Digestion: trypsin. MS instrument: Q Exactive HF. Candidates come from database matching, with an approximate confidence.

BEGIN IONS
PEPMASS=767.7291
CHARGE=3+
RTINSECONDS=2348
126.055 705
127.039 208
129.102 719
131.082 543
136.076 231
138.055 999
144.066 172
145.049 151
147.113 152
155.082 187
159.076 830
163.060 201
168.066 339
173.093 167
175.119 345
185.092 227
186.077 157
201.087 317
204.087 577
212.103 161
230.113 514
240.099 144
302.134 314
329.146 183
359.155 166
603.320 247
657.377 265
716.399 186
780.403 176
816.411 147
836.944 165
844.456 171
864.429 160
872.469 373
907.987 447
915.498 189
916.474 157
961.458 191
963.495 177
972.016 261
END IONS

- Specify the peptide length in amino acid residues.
  The peptide has 21 residues.

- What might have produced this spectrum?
  SAAEQAALMDRNKAQLAQQTR
Certainty: 99%

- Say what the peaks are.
  175.119 y1 +R | 603.320 y5 | 716.399 y6 +L | 844.456 y7 +Q | 915.498 y8 +A | 657.377 y11++ +RNK | 780.403 y13++ +MD | 836.944 y14++ +L | 872.469 y15++ +A | 907.987 y16++ +A | 972.016 y17++ +Q | 159.076 b2 +SA | 230.113 b3 +A | 359.155 b4 +E | 963.495 y17-NH3++ | 212.103 b3-H2O | 131.082 a2 | 173.093 AE-CO internal | 201.087 AE internal | 329.146 AEQ internal

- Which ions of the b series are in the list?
  b2, b3 and b4.

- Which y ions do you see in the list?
  y1, y5, y6, y7, y8, y11, y13, y14, y15, y16 and y17.

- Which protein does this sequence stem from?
  Uncharacterized protein (CNMCM8927_005837, A0AAN6BQ19, Aspergillus lentulus), residues 821 to 841 (shared; other genes: 4).

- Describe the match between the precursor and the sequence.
  Against the calculated m/z of 767.7291, the error is 0.0 ppm.